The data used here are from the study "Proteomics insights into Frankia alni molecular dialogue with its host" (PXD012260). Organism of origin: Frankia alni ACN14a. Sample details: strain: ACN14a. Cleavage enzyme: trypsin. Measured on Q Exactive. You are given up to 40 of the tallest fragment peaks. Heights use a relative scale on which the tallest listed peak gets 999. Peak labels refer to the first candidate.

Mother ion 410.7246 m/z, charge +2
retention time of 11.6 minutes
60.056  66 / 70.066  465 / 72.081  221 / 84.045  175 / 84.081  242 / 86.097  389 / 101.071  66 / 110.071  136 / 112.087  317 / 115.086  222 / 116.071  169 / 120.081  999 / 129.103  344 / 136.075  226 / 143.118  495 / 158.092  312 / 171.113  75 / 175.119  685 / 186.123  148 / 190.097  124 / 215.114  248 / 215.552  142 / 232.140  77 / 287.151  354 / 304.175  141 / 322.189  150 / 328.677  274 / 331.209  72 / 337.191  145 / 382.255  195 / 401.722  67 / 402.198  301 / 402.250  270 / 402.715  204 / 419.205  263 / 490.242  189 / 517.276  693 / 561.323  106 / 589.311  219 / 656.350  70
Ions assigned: 175.119 = y1; 232.140 = y2; 331.209 = y3; 402.250 = y4; 517.276 = y5; 337.191 = y6 2+; 304.175 = b2; 419.205 = b3; 490.242 = b4; 589.311 = b5; 158.092 = y1-NH3; 215.114 = y2-NH3; 656.350 = y6-NH3; 328.677 = y6-NH3 2+; 287.151 = b2-NH3; 401.722 = parent-H2O 2+; 143.118 = int. AV-CO; 171.113 = int. AV; 72.081 = imm. V; 112.087 = imm. R-NH3; 120.081 = imm. F
Match: FRDAVGR (confidence 0.99)
Calculated mass: 819.4351 Da
Mass error: -0.6 ppm
Order not fixed by the main ion series: none